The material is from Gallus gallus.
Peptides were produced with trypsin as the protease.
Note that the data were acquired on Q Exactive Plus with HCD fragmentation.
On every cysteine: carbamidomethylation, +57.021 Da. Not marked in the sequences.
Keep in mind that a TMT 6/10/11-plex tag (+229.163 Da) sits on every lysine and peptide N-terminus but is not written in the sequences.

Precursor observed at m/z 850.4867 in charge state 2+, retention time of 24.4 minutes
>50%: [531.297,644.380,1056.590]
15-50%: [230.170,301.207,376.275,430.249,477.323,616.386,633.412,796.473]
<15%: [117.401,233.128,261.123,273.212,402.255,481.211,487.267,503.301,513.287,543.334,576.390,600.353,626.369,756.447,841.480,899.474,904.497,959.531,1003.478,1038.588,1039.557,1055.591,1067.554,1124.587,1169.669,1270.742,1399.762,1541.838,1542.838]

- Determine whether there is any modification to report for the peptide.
  No reportable modification.

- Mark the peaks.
  230.170 -> cleaved tag, 233.128 -> int. PY-CO, 261.123 -> int. PY, 273.212 -> a1, 301.207 -> b1, 376.275 -> y1, 402.255 -> a2, 430.249 -> b2, 477.323 -> y2, 481.211 -> int. PYYG, 503.301 -> a3, 513.287 -> b3-H2O, 531.297 -> b3, 576.390 -> y3, 616.386 -> y4-NH3, 626.369 -> b4-H2O, 633.412 -> y4, 644.380 -> b4, 796.473 -> y5, 841.480 -> precursor-H2O^2+, 904.497 -> b6, 959.531 -> y6, 1038.588 -> y7-H2O, 1039.557 -> y7-NH3, 1056.590 -> y7, 1067.554 -> b7, 1124.587 -> b8, 1169.669 -> y8, 1399.762 -> y10

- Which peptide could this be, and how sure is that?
  AETIPYYGVTK (0.99)

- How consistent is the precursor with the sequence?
  The calculated m/z comes out at 850.4872, for an error of -0.6 ppm.